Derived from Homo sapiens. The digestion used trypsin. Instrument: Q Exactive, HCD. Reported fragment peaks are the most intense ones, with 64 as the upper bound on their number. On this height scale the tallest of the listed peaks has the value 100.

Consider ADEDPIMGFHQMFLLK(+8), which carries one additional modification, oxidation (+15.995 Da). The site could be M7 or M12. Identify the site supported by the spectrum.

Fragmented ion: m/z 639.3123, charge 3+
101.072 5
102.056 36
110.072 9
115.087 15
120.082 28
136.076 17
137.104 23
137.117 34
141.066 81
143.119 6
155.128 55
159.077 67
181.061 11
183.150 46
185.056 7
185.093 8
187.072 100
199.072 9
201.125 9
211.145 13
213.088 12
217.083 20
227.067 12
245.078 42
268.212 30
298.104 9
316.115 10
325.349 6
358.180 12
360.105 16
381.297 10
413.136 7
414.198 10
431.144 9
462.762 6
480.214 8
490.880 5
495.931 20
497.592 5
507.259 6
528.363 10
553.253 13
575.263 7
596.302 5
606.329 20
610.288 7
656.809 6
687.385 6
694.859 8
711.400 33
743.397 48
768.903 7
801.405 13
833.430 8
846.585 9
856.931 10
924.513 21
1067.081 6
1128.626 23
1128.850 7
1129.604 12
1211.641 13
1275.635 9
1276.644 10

There is a fit between y7^2 at 462.762, y7 at 924.513 and y9 at 1128.626 and M7, and none between y7^2 at 462.762, y7 at 924.513 and y9 at 1128.626 and M12. So it is M7: ADEDPIM(ox)GFHQMFLLK(+8).

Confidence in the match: confident, 99%
Annotation:
101.072,imm. Q
102.056,imm. E
110.072,imm. H
120.082,imm. F
137.117,y1-H2O
155.128,y1
159.077,a2
183.150,PI-CO internal
185.093,DP-CO internal
187.072,b2
211.145,PI internal
213.088,DP internal
217.083,DE-CO internal
227.067,DE-H2O internal
245.078,DE internal
268.212,y2
298.104,b3-H2O
316.115,b3
358.180,PIM(ox) internal
360.105,DED internal
381.297,y3
413.136,b4-H2O
431.144,b4
462.762,y7^2
528.363,y4
694.859,y11^2
711.400,y12-CH4SO^2
743.397,y12^2
856.931,y14-NH3^2
924.513,y7
1128.626,y9
1275.635,y10
1276.644,y10 13C